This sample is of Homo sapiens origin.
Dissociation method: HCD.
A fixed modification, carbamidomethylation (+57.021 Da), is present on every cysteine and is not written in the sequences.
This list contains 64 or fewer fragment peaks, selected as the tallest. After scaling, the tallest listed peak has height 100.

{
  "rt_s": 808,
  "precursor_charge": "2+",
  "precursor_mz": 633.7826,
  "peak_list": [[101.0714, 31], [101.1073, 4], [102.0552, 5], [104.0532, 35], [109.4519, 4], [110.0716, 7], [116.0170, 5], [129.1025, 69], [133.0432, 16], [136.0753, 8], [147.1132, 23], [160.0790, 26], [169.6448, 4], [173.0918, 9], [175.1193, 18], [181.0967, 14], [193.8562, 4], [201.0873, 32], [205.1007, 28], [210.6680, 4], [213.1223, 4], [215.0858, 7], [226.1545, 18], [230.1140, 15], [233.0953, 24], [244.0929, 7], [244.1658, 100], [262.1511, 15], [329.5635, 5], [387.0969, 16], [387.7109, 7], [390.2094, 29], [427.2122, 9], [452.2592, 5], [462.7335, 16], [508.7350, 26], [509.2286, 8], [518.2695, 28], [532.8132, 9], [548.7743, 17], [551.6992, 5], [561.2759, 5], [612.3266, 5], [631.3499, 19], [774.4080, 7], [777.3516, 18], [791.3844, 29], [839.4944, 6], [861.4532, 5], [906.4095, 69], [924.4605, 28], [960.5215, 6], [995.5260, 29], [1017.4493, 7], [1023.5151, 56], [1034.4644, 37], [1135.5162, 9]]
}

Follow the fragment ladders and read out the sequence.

The precursor has m/z 633.7826 and charge 2+, which gives a neutral mass of 1265.551 Da.

Here is the y series, read from the C-terminus and starting from water plus a proton (19.018):
y1 175.1193: +156.1015 = R
y2 262.1511: +87.0318 = S
y3 390.2094: +128.0583 = Q
y4 518.2695: +128.0601 = Q
y5 631.3499: +113.0804 = L/I
y6 791.3844: +160.0345 = C(+57.02)
y7 906.4095: +115.0251 = D
y8 1034.4644: +128.0549 = Q
y9 1135.5162: +101.0518 = T
Beyond the last y ion, up to the whole peptide (MH+): 131.04 = M

Result: MTQDCLQQSR, 1265.549 Da (calculated). The mass differences alone cannot distinguish L from I.

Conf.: 99%
Peak labels: 101.0714 imm. Q | 104.0532 imm. M | 133.0432 imm. C(cam) | 175.1193 y1 | 205.1007 a2 | 215.0858 b2-H2O | 233.0953 b2 | 262.1511 y2 | 390.2094 y3 | 508.7350 y8-H2O++ | 509.2286 y8-NH3++ | 518.2695 y4 | 631.3499 y5 | 791.3844 y6 | 906.4095 y7 | 1017.4493 y8-NH3 | 1034.4644 y8 | 1135.5162 y9